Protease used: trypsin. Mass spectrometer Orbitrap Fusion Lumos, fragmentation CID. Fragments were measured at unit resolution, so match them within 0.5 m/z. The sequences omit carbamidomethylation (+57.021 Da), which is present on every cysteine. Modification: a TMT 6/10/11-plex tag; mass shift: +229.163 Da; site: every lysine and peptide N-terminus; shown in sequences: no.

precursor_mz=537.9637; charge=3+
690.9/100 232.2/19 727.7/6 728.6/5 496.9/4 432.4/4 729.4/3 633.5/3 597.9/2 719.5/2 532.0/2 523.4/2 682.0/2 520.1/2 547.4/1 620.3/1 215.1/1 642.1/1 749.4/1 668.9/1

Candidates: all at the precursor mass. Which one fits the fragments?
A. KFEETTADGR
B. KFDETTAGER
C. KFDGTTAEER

Answer: A
Ion types: b and y; matched: 10 for A, 2 for B and 1 for C.

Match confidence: high, 99%
Identified fragments: 232.2 is y2 +GR | 620.3 is y6 | 749.4 is y7 +E | 432.4 is b3(2+) +KFE | 496.9 is b4(2+) +E | 597.9 is b6(2+) +TT | 633.5 is b7(2+) +A | 690.9 is b8(2+) +D | 719.5 is b9(2+) +G | 532.0 is parent-H2O(3+)